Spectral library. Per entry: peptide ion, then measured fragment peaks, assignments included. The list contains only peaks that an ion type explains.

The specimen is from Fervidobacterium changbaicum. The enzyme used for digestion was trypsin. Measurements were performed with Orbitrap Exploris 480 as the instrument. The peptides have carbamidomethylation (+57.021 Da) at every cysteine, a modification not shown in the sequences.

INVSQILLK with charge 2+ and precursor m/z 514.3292
productMz=129.102; RelativeIntensity=179; assignment=y1-H2O
productMz=130.086; RelativeIntensity=135; assignment=y1-NH3
productMz=147.113; RelativeIntensity=307; assignment=y1
productMz=186.123; RelativeIntensity=184; assignment=int. NV-CO
productMz=199.180; RelativeIntensity=615; assignment=int. IL-CO
productMz=200.139; RelativeIntensity=174; assignment=a2
productMz=211.108; RelativeIntensity=271; assignment=b2-NH3
productMz=214.119; RelativeIntensity=116; assignment=int. NV
productMz=216.098; RelativeIntensity=167; assignment=int. SQ
productMz=227.176; RelativeIntensity=164; assignment=int. IL
productMz=228.134; RelativeIntensity=999; assignment=b2
productMz=242.150; RelativeIntensity=55; assignment=int. QI
productMz=242.187; RelativeIntensity=43; assignment=y2-H2O
productMz=260.196; RelativeIntensity=199; assignment=y2
productMz=297.157; RelativeIntensity=71; assignment=int. VSQ-H2O
productMz=315.167; RelativeIntensity=116; assignment=int. VSQ
productMz=327.202; RelativeIntensity=57; assignment=b3
productMz=329.182; RelativeIntensity=231; assignment=int. SQI
productMz=355.235; RelativeIntensity=57; assignment=int. QIL
productMz=373.283; RelativeIntensity=219; assignment=y3
productMz=428.250; RelativeIntensity=123; assignment=int. VSQI
productMz=442.266; RelativeIntensity=196; assignment=int. SQIL
productMz=486.364; RelativeIntensity=174; assignment=y4
productMz=525.267; RelativeIntensity=76; assignment=b5-NH3
productMz=542.295; RelativeIntensity=115; assignment=b5
productMz=597.400; RelativeIntensity=55; assignment=y5-NH3
productMz=614.424; RelativeIntensity=126; assignment=y5
productMz=638.353; RelativeIntensity=63; assignment=b6-NH3
productMz=655.377; RelativeIntensity=74; assignment=b6
productMz=701.455; RelativeIntensity=757; assignment=y6
productMz=800.523; RelativeIntensity=592; assignment=y7
productMz=897.538; RelativeIntensity=203; assignment=y8-NH3
productMz=914.567; RelativeIntensity=607; assignment=y8
How sure: 99%

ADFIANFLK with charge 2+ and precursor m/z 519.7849
productMz=120.081; RelativeIntensity=999; assignment=imm(F)
productMz=129.102; RelativeIntensity=117; assignment=y1-H2O
productMz=147.113; RelativeIntensity=115; assignment=y1
productMz=159.077; RelativeIntensity=107; assignment=a2
productMz=187.072; RelativeIntensity=129; assignment=b2
productMz=260.197; RelativeIntensity=78; assignment=y2
productMz=261.160; RelativeIntensity=46; assignment=y4++
productMz=299.174; RelativeIntensity=54; assignment=int. IAN
productMz=333.156; RelativeIntensity=128; assignment=int. ANF
productMz=334.139; RelativeIntensity=43; assignment=b3
productMz=407.264; RelativeIntensity=55; assignment=y3
productMz=592.344; RelativeIntensity=345; assignment=y5
productMz=705.428; RelativeIntensity=171; assignment=y6
productMz=852.504; RelativeIntensity=90; assignment=y7
How sure: 99%

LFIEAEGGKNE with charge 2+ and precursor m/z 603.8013
productMz=120.081; RelativeIntensity=567; assignment=imm(F)
productMz=148.060; RelativeIntensity=55; assignment=y1
productMz=233.165; RelativeIntensity=999; assignment=a2
productMz=261.160; RelativeIntensity=778; assignment=b2
productMz=314.171; RelativeIntensity=73; assignment=int. IEA
productMz=390.198; RelativeIntensity=159; assignment=y3
productMz=447.217; RelativeIntensity=76; assignment=y4
productMz=486.233; RelativeIntensity=55; assignment=y5-H2O
productMz=487.215; RelativeIntensity=85; assignment=y5-NH3
productMz=504.241; RelativeIntensity=221; assignment=y5
productMz=615.273; RelativeIntensity=57; assignment=y6-H2O
productMz=685.354; RelativeIntensity=56; assignment=b6-H2O
productMz=686.309; RelativeIntensity=73; assignment=y7-H2O
productMz=687.298; RelativeIntensity=85; assignment=y7-NH3
productMz=704.320; RelativeIntensity=293; assignment=y7
productMz=815.354; RelativeIntensity=77; assignment=y8-H2O
productMz=833.366; RelativeIntensity=294; assignment=y8
productMz=946.448; RelativeIntensity=289; assignment=y9
productMz=1093.521; RelativeIntensity=55; assignment=y10
How sure: 99%